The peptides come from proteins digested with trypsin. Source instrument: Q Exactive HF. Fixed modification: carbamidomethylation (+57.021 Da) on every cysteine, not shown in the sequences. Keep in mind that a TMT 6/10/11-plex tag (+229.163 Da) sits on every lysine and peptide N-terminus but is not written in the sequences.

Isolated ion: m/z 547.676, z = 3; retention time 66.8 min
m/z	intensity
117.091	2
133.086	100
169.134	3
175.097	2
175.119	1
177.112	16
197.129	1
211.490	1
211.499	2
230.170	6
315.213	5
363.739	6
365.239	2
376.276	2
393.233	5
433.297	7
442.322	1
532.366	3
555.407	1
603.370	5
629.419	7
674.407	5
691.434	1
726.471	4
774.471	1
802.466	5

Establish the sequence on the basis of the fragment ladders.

A precursor at m/z 547.676 with charge 3+ means a neutral mass of 1640.006 Da.

y series read C-terminus first; origin at water plus a proton (19.018):
y1 376.276: +357.258 = K(+229.16)
y2 433.297: +57.021 = G
y3 532.366: +99.069 = V
y4 629.419: +97.053 = P
y5 726.471: +97.052 = P
Last y ion to MH+: 914.54 = a stretch that the mass alone does not identify

The b-ion series, read from the N-terminus, with a start of 1.007 (one proton):
b1 393.233: +392.226 = Y with the terminal +229.16
b3 603.370: +210.137 = a gap that could be L/I + P
b4 674.407: +71.037 = A
b5 802.466: +128.059 = Q

Across the two ladders, b 802.466 to the complement of y 726.471: 113.08 = L/I

That gives Y<210.137>AQLPPVGK; these steps do not settle the rest. Read L as L or I.

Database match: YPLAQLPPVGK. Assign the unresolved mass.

210.137 Da is PL, whose residues add up to 210.137.
Total: 1640.007 Da calculated, 1640.006 Da from the precursor.

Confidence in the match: 99%
Fragment ions:
- tag ion, 230.17
- y4(2+), 315.21
- y5(2+), 363.74
- a1, 365.24
- y1, 376.28
- b1, 393.23
- y2, 433.30
- y3, 532.37
- b3, 603.37
- y4, 629.42
- b4, 674.41
- y5, 726.47
- a5, 774.47
- b5, 802.47